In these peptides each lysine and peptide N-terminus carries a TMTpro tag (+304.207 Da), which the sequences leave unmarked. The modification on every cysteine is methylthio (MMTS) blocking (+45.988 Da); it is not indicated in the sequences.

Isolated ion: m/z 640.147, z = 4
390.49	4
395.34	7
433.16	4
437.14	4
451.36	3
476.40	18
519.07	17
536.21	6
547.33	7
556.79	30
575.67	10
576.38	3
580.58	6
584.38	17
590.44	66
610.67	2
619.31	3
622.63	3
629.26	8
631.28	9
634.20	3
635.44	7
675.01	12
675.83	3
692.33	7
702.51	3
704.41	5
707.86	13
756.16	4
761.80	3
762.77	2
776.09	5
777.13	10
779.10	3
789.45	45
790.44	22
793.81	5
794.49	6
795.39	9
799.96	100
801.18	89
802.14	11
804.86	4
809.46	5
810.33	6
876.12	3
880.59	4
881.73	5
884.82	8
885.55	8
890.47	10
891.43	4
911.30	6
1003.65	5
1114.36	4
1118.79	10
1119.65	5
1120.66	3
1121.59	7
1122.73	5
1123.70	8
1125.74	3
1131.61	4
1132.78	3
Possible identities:
- KKQEQLTPGVVYVR - 0.99
Formula: C98[13C]21H200N24[15N]6O30
Calculated mass: 2556.5573 Da
Share of listed intensity explained: 33%
Cleavages seen: 10 of 13
From protein: MKI67 FHA domain-interacting nucleolar phosphoprotein (NIFK, Q9BYG3)
Position in protein: 37-50
Measured neutral mass: 2556.559 Da
Order taken from the database: K1-Q3, Y12-V13
Peaks accounted for: y7²⁺ 395.34, y4 536.21, b7³⁺ 590.44, y11²⁺ 631.28, y5 635.44, b10³⁺ 675.01, y6 692.33, b11³⁺ 707.86, y7 789.45, y7 isotope 790.44, b13³⁺ 795.39, b7²⁺ 885.55, y8 890.47, y8 isotope 891.43, y9 1003.65, y10 1131.61, y10 isotope 1132.78

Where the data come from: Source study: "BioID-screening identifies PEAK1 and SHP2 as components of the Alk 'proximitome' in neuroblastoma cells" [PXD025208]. Source species: Homo sapiens. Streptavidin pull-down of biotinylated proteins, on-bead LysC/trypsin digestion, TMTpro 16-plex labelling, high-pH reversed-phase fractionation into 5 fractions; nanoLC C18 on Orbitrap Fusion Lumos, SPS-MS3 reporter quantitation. Experimental condition: strain: neuroblastoma cell line expressing inducible ALK-BirA*; material: cells; extract: streptavidin pull-down of biotinylated proteins. Digestion enzyme: trypsin. Fragmentation by CID; spectra measured on Orbitrap Fusion Lumos. Fragments were measured at unit resolution, so match them within 0.5 m/z.